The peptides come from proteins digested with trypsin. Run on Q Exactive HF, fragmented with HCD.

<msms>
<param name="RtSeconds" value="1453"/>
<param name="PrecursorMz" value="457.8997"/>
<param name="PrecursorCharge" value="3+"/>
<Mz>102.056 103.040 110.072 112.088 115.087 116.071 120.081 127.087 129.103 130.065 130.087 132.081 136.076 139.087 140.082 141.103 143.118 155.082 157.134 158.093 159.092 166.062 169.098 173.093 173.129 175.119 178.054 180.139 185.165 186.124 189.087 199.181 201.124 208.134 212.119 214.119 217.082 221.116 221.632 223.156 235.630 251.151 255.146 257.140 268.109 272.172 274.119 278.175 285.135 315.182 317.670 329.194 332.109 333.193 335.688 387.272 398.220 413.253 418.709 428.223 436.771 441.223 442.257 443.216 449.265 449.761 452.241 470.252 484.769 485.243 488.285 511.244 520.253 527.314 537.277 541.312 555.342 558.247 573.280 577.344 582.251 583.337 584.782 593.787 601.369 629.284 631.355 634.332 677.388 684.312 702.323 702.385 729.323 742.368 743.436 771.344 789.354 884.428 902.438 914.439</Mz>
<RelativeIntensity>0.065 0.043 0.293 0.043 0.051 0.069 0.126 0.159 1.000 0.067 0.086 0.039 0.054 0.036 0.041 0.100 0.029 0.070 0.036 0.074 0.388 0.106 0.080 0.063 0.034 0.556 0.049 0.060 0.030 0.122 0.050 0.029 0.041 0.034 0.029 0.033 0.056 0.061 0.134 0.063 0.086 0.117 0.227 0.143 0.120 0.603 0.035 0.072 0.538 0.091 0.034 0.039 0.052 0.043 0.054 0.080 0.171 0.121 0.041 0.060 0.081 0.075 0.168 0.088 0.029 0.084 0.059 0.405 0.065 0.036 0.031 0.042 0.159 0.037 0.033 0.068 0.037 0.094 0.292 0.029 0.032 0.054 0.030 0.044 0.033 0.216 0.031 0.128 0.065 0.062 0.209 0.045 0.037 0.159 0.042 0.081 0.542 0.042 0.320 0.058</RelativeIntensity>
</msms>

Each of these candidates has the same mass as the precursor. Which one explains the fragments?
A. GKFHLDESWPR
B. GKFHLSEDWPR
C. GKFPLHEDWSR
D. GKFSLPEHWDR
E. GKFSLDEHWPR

B

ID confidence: 0.99
Peak labels: 102.056 [immonium E] | 110.072 [immonium H] | 112.088 [immonium R-NH3] | 120.081 [immonium F] | 158.093 [y_1-NH3] | 159.092 [immonium W] | 169.098 [b_2-NH3] | 173.129 [internal LS-CO] | 175.119 [y_1] | 186.124 [b_2] | 189.087 [internal SE-CO] | 201.124 [internal LS] | 217.082 [internal SE] | 221.116 [y_3-NH3^2] | 223.156 [internal HL-CO] | 235.630 [b_4^2] | 251.151 [internal HL] | 255.146 [y_2-NH3] | 257.140 [internal FH-CO] | 272.172 [y_2] | 285.135 [internal FH] | 315.182 [b_3-H2O] | 332.109 [internal SED] | 333.193 [b_3] | 335.688 [b_6^2] | 398.220 [internal FHL] | 441.223 [y_3-NH3] | 442.257 [a_4] | 452.241 [b_4-H2O] | 470.252 [b_4] | 511.244 [y_8-H2O^2] | 520.253 [y_8^2] | 555.342 [a_5] | 573.280 [y_4] | 583.337 [b_5] | 584.782 [y_9-H2O^2] | 593.787 [y_9^2] | 684.312 [y_5-H2O] | 702.323 [y_5] | 771.344 [y_6-H2O] | 789.354 [y_6] | 884.428 [y_7-H2O] | 902.438 [y_7] | 914.439 [b_8]